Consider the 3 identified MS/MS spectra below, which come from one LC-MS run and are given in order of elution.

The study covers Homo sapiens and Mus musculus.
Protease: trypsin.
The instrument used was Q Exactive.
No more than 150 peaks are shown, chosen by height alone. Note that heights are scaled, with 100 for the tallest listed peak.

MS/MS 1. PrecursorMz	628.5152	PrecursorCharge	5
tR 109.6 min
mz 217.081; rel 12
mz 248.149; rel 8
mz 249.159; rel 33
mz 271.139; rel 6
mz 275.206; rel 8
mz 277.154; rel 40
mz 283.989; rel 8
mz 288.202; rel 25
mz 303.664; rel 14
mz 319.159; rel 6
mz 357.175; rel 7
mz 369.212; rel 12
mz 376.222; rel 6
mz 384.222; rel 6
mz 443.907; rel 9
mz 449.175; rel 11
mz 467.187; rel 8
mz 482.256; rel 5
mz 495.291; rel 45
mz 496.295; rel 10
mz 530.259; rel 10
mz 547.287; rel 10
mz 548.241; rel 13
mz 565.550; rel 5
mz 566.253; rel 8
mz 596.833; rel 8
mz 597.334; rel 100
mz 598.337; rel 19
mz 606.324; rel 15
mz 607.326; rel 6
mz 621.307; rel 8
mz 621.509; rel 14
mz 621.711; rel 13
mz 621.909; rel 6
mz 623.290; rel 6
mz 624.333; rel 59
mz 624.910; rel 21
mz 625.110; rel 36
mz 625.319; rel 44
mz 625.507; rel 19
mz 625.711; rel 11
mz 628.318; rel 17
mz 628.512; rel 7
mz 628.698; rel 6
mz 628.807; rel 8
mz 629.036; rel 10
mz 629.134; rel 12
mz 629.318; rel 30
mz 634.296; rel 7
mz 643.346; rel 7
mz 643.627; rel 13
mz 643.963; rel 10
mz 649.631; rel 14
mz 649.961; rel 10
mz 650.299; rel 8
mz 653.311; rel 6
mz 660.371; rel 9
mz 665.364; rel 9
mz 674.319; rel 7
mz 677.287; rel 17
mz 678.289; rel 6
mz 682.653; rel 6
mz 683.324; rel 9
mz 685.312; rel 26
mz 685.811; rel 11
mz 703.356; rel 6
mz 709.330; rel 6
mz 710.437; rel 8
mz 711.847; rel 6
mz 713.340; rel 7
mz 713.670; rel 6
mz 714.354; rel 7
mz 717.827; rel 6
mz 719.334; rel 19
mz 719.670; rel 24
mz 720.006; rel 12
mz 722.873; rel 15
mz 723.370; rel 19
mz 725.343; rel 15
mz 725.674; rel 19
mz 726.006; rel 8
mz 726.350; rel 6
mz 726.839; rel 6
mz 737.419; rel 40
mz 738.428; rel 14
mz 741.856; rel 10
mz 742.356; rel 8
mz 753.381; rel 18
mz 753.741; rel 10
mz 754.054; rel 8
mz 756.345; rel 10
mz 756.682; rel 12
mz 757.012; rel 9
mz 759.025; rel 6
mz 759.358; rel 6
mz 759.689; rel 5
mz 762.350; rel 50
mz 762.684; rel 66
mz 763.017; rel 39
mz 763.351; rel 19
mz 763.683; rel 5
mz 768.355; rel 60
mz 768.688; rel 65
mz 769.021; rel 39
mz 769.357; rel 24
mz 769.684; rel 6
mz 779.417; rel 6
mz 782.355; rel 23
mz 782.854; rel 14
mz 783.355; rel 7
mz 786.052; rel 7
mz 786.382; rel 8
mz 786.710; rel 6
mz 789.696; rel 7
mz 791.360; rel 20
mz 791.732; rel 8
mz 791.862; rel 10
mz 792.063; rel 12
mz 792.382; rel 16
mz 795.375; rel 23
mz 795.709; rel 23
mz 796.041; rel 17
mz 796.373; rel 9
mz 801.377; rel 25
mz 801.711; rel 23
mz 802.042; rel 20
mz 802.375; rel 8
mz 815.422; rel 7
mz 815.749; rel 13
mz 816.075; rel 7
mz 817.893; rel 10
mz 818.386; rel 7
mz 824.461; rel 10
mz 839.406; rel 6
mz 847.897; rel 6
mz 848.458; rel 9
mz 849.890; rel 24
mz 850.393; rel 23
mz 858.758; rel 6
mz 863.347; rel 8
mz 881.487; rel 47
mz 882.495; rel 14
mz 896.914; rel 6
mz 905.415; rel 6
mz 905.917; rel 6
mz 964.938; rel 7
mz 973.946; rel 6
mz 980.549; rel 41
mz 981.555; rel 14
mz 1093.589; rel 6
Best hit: EAEHVEADSGRLASELDHVQEVLEGYKK, probability 99%
Chemical formula: C134H212N38O49; Bond coverage: 17 of 27
Fragment matches: 768.688 b21+++ 13C, 768.355 b21+++, 624.333 y5+, 495.291 y4+, 737.419 y6+, 769.021 b21+++ 13C2, 625.110 p-NH3^5, 801.377 b22+++, 769.357 b21+++ 13C3, 801.711 b22+++ 13C, 782.355 b15-H2O++, 624.910 p-H2O^5, 802.042 b22+++ 13C2, 791.360 b15++, 723.370 y12++ 13C, 725.674 b20+++ 13C, 677.287 b6-H2O+, 606.324 y5-H2O+, 722.873 y12++, 725.343 b20+++, 782.854 b15-H2O++ 13C, 649.631 b18+++, 303.664 y5-H2O++, 738.428 y6+ 13C, 548.241 b5-H2O+, 792.063 y21+++ 13C, 217.081 int SE, 369.212 y6++, 449.175 b4-H2O+, 791.862 b15++ 13C, 649.961 b18+++ 13C, 496.295 y4+ 13C, 683.324 b13++, 665.364 y11++, 443.907 y11+++, 467.187 b4+, 863.347 b8-H2O+, 802.375 b22+++ 13C3, 566.253 b5+, 650.299 b18+++ 13C2, 726.006 b20+++ 13C2, 248.149 y4++, 596.833 y10++, 791.732 y21+++, 275.206 y2+, 357.175 int VQE, 783.355 b15-H2O++ 13C2, 815.422 y22+++, 674.319 b13-H2O++, 714.354 y12-NH3++, 964.938 b18-H2O++, 628.512 p^5, 779.417 y13++, 847.897 b16++, 607.326 y5-H2O+ 13C, 905.415 b17++, 1093.589 y9+, 678.289 b6-H2O+ 13C, 717.827 b14-H2O++, 726.839 b14++, 905.917 b17++ 13C, 973.946 b18++, 682.653 b19+++, 482.256 y12+++

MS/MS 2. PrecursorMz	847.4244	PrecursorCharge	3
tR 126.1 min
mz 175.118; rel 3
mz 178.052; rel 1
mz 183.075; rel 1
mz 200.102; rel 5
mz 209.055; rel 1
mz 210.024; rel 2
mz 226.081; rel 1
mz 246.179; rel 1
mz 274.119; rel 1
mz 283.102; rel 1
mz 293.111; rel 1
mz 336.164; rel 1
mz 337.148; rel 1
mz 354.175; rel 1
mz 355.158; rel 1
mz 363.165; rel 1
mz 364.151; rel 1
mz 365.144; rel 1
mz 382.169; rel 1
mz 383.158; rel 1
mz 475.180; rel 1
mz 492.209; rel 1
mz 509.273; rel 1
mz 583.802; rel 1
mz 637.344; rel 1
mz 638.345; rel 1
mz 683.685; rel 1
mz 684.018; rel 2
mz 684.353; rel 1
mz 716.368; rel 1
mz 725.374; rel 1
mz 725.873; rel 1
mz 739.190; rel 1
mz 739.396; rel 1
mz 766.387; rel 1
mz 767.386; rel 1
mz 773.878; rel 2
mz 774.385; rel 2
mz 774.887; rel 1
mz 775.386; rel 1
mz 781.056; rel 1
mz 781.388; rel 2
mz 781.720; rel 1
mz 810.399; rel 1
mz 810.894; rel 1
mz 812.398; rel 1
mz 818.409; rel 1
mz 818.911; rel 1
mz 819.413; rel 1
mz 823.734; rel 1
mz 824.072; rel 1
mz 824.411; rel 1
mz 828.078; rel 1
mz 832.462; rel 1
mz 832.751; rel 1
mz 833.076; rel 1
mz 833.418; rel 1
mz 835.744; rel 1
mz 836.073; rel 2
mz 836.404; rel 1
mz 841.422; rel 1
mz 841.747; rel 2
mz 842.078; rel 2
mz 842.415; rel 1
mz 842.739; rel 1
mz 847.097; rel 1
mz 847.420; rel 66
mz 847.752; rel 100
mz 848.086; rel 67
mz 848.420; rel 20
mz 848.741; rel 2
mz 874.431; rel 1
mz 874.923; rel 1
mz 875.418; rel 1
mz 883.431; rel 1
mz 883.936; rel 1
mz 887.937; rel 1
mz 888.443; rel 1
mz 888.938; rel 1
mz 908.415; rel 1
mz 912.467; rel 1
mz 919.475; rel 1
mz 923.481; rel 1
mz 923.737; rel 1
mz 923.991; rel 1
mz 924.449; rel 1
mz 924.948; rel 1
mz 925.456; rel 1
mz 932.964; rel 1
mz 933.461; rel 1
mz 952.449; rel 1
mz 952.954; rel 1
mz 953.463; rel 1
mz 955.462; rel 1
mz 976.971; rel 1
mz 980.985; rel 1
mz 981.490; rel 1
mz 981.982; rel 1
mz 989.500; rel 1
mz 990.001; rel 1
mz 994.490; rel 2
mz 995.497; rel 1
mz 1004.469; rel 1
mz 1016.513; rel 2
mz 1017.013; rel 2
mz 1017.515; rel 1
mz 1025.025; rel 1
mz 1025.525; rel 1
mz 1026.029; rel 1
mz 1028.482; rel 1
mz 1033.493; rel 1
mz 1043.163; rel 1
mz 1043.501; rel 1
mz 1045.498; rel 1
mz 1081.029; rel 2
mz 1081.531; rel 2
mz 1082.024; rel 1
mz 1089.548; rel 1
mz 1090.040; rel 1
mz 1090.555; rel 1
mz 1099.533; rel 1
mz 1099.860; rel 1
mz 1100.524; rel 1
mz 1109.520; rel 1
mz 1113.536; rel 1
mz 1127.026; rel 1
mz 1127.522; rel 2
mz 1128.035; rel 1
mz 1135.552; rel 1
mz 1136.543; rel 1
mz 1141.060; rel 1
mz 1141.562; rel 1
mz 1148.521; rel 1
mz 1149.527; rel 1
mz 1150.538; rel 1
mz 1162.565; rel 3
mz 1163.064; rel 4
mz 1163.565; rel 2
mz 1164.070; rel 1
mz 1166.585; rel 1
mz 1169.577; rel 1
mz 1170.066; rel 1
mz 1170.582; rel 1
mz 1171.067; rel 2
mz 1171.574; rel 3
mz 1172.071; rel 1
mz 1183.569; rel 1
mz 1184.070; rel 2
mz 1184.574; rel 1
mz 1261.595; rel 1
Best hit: AQYEALVETNRRDVEEWYIR, probability 99%
Chemical formula: C112H170N32O36; Bond coverage: 15 of 19
Fragment matches: 847.752 p+++ 13C, 848.086 p+++ 13C2, 847.420 p+++, 848.420 p+++ 13C3, 200.102 b2+, 1163.064 y18-NH3++ 13C, 1162.565 y18-NH3++, 175.118 y1+, 1171.574 y18++ 13C, 773.878 b13++, 774.385 b13++ 13C, 1163.565 y18-NH3++ 13C2, 1184.070 b19++ 13C, 994.490 y7+, 842.078 p-NH3+++ 13C, 1081.029 y17-NH3++, 841.747 p-NH3+++, 1171.067 y18++, 781.388 y18+++ 13C, 1081.531 y17-NH3++ 13C, 1016.513 y16-NH3++, 1127.522 b18++ 13C, 1017.013 y16-NH3++ 13C, 183.075 b2-NH3+, 1184.574 b19++ 13C2, 952.449 b16++, 842.415 p-NH3+++ 13C2, 1172.071 y18++ 13C2, 637.344 y4+, 1183.569 b19++, 781.056 y18+++, 1025.525 y16++ 13C, 1090.040 y17++ 13C, 1025.025 y16++, 841.422 p-H2O+++, 980.985 y15-NH3++, 924.449 y14-NH3++, 1127.026 b18++, 818.911 y12++, 874.923 y13-NH3++, 924.948 y14-NH3++ 13C, 824.072 y19+++ 13C, 819.413 y12++ 13C, 995.497 y7+ 13C, 981.490 y15-NH3++ 13C, 824.411 y19+++ 13C2, 952.954 b16++ 13C, 1082.024 y17-NH3++ 13C2, 875.418 y13-NH3++ 13C, 766.387 y5+, 363.165 b3+, 990.001 y15++ 13C, 774.887 b13++ 13C2, 1017.515 y16-NH3++ 13C2, 1089.548 y17++, 989.500 y15++, 781.720 y18+++ 13C2, 887.937 b15++, 888.443 b15++ 13C, 933.461 y14++ 13C, 953.463 b16++ 13C2, 932.964 y14++, 1109.520 y8+, 1164.070 y18-NH3++ 13C3, 293.111 int YE, 1045.498 b17++, 364.151 int YEA, 823.734 y19+++, 883.431 y13++, 1026.029 y16++ 13C2, 775.386 b13++ 13C3, 638.345 y4+ 13C, 888.938 b15++ 13C2, 925.456 y14-NH3++ 13C2, 810.894 y12-NH3++ 13C, 810.399 y12-NH3++, 767.386 y5+ 13C, 492.209 b4+, 475.180 b4-NH3+, 883.936 y13++ 13C, 716.368 b12++, 874.431 y13-H2O++

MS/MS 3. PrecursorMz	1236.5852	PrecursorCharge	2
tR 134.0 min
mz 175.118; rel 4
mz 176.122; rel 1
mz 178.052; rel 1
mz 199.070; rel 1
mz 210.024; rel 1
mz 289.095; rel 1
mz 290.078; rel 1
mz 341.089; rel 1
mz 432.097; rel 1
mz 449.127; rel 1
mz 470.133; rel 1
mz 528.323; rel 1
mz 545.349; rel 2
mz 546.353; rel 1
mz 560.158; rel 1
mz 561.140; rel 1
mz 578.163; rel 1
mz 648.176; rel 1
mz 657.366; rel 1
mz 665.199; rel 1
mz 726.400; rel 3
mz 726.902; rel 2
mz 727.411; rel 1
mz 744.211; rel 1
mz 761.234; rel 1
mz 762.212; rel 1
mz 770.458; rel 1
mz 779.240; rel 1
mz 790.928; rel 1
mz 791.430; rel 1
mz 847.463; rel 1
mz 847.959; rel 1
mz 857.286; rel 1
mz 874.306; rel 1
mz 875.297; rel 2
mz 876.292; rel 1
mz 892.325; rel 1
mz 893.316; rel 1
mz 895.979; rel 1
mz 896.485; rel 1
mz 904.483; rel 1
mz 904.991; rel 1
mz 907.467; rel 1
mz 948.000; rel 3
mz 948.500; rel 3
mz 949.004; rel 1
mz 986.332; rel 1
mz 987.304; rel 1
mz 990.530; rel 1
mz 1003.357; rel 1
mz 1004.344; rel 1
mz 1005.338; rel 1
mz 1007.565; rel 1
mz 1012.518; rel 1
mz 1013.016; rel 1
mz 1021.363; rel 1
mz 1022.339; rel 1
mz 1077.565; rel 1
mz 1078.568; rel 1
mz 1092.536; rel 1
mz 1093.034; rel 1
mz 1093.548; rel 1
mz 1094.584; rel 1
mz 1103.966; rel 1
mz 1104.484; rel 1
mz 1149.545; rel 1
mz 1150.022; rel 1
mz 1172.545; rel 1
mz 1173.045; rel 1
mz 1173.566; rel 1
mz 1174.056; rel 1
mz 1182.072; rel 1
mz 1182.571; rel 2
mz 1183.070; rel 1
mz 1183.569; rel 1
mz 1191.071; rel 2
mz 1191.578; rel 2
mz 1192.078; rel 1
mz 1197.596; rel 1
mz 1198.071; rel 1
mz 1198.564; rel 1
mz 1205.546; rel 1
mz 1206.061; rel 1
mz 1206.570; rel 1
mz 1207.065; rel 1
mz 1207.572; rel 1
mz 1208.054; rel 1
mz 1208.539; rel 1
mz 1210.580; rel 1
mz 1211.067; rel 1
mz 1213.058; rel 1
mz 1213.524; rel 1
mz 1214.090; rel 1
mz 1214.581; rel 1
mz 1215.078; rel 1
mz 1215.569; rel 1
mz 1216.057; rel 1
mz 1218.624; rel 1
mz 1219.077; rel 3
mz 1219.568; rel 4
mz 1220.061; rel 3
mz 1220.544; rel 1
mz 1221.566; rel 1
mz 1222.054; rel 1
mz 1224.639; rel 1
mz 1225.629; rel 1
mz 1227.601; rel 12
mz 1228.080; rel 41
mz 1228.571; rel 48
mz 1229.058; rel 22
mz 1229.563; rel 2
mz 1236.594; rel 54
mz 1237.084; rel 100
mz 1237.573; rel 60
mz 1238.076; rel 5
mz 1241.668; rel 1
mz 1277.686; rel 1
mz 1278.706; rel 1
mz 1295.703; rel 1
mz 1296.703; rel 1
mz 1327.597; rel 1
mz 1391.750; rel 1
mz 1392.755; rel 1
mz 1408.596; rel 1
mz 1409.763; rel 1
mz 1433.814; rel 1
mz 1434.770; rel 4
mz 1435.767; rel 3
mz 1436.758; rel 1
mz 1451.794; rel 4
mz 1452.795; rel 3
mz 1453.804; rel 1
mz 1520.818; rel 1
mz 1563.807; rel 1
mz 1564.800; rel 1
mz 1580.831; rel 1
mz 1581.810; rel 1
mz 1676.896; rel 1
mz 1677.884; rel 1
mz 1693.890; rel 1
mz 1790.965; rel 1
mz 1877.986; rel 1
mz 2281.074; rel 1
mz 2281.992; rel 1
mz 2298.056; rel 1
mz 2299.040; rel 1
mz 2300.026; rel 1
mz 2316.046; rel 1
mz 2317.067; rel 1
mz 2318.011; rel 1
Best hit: QC[Carbamidomethyl]C[Carbamidomethyl]ESNLEPLFSGYIETLRR, probability 99%
Chemical formula: C105H166N30O35S2; Bond coverage: 13 of 19
Fragment matches: 175.118 y1+, 1434.770 y12-NH3+, 1451.794 y12+, 948.500 y16++ 13C, 948.000 y16++, 1452.795 y12+ 13C, 726.400 y12++, 1435.767 y12-NH3+ 13C, 875.297 b7-NH3+, 545.349 y4+, 726.902 y12++ 13C, 1004.344 b8-NH3+, 1021.363 b8+, 1003.357 b8-H2O+, 949.004 y16++ 13C2, 1077.565 y9-NH3+, 561.140 b4-NH3+, 1563.807 y13-NH3+, 1093.034 y18++ 13C, 1564.800 y13-NH3+ 13C, 432.097 b3-NH3+, 1092.536 y18++, 1224.639 y10-NH3+, 1453.804 y12+ 13C2, 762.212 b6-NH3+, 1436.758 y12-NH3+ 13C2, 290.078 int C[Carbamidomethyl]E, 289.095 b2+, 1005.338 b8-NH3+ 13C, 1078.568 y9-NH3+ 13C, 990.530 y8-NH3+, 657.366 y5-NH3+, 904.991 y15++ 13C, 2298.056 b19+, 1012.518 y17++, 892.325 b7+, 1173.045 y19++ 13C, 847.463 y14++, 1094.584 y9+, 874.306 b7-H2O+, 904.483 y15++, 1580.831 y13+, 847.959 y14++ 13C, 578.163 b4+, 546.353 y4+ 13C, 648.176 b5-NH3+, 761.234 b6-H2O+, 449.127 b3+, 1013.016 y17++ 13C, 528.323 y4-NH3+, 1676.896 y14-NH3+, 560.158 b4-H2O+, 1007.565 y8+, 779.240 b6+, 1172.545 y19++, 895.979 y15-NH3++, 1241.668 y10+, 896.485 y15-NH3++ 13C, 665.199 b5+, 790.928 y13++, 791.430 y13++ 13C, 176.122 y1+ 13C